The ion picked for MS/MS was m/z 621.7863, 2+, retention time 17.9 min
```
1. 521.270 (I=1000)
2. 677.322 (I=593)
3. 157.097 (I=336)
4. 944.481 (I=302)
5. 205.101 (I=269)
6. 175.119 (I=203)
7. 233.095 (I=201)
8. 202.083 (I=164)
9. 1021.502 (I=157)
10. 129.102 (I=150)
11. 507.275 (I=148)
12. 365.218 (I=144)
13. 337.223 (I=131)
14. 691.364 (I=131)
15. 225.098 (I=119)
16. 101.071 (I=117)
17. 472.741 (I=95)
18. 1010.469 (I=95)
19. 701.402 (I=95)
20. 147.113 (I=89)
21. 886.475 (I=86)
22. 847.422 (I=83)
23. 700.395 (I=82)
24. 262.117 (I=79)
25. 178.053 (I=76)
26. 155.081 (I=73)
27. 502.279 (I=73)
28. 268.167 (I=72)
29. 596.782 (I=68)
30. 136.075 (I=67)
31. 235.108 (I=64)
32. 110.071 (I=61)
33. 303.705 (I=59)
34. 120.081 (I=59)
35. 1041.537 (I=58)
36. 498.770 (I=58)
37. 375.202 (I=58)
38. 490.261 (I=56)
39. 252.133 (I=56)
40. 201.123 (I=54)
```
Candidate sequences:
#1 TMATM(ox)GDTLASK (fairly high, 90%)
Chemical formula: C49H87N13O20S2 | Calculated mass: 1241.5632 Da | Explained intensity: 17% | Bonds covered: 3 of 11 | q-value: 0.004
Assigned peaks:
```
1. 521.270 (I=1000) "n/a"
2. 677.322 (I=593) "n/a"
3. 157.097 (I=336) "n/a"
4. 944.481 (I=302) "n/a"
5. 205.101 (I=269) "a_2+"
6. 175.119 (I=203) "n/a"
7. 233.095 (I=201) "b_2+"
8. 202.083 (I=164) "n/a"
9. 1021.502 (I=157) "n/a"
10. 129.102 (I=150) "y_1-H2O+"
11. 507.275 (I=148) "n/a"
12. 365.218 (I=144) "n/a"
13. 337.223 (I=131) "n/a"
14. 691.364 (I=131) "y_7+"
15. 225.098 (I=119) "n/a"
16. 101.071 (I=117) "n/a"
17. 472.741 (I=95) "n/a"
18. 1010.469 (I=95) "y_10+"
19. 701.402 (I=95) "n/a"
20. 147.113 (I=89) "y_1+"
21. 886.475 (I=86) "n/a"
22. 847.422 (I=83) "n/a"
23. 700.395 (I=82) "n/a"
24. 262.117 (I=79) "n/a"
25. 178.053 (I=76) "n/a"
26. 155.081 (I=73) "n/a"
27. 502.279 (I=73) "y_5-NH3+"
28. 268.167 (I=72) "n/a"
29. 596.782 (I=68) "n/a"
30. 136.075 (I=67) "n/a"
31. 235.108 (I=64) "n/a"
32. 110.071 (I=61) "n/a"
33. 303.705 (I=59) "n/a"
34. 120.081 (I=59) "n/a"
35. 1041.537 (I=58) "n/a"
36. 498.770 (I=58) "n/a"
37. 375.202 (I=58) "n/a"
38. 490.261 (I=56) "n/a"
39. 252.133 (I=56) "n/a"
40. 201.123 (I=54) "n/a"
```

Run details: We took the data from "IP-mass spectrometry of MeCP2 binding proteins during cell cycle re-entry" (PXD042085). Source species: Mus musculus. Total protein (1 mg) immunoprecipitated overnight at 4 °C with anti-MeCP2 or IgG, captured on Dynabeads, then analysed by LC-MS/MS on a Q Exactive. Sample details: strain: NIH3T3; material: cells; time: 9 hours. The proteins were cleaved with trypsin. Instrument | Q Exactive.